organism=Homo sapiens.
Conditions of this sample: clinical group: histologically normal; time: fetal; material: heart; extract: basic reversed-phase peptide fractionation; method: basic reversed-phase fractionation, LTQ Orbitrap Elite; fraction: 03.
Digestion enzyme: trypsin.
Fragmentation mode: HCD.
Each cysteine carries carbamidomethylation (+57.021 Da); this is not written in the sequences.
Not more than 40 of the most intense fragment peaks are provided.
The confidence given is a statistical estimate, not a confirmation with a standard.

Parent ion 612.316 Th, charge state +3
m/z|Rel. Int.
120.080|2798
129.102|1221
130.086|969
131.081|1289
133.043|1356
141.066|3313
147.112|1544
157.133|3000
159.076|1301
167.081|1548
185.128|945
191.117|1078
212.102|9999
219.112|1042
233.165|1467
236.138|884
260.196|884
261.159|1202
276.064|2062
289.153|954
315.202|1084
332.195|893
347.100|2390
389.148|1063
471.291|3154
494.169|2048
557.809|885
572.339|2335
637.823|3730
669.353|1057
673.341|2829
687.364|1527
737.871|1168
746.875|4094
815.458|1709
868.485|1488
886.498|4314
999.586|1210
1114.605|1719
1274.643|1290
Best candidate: GTAIFACDIAKDTPNIK
Estimated confidence: near certain, 99%
Molecular formula: C80H131N21O26S; Monoisotopic mass: 1833.9295 Da; Share of listed intensity explained: 94%; Backbone bonds with an ion: 13 of 16; Species: Homo sapiens; Observed mass: 1833.926 Da; Residues whose order the peaks leave open: G1-T2, A3-I4, P14-N15
Marked peaks:
  120.080 immonium F
  129.102 y1-18
  130.086 y1-17
  131.081 a2
  133.043 immonium C(cam)
  141.066 b2-18
  147.112 y1
  157.133 int(AI-28)
  159.076 b2
  185.128 int(AI)
  191.117 int(FA-28)
  212.102 b3-18
  219.112 int(FA)
  233.165 int(IF-28)
  260.196 y2
  261.159 int(IF)
  276.064 int(CD)
  332.195 int(AIF)
  347.100 int(ACD)
  389.148 int(CDI)
  471.291 y4
  494.169 int(FACD)
  557.809 y10(2+)
  572.339 y5
  637.823 y11(2+)
  669.353 y6-18
  673.341 y12(2+)
  687.364 y6
  737.871 y13-18(2+)
  746.875 y13(2+)
  815.458 y7
  868.485 y8-18
  886.498 y8
  999.586 y9
  1114.605 y10
  1274.643 y11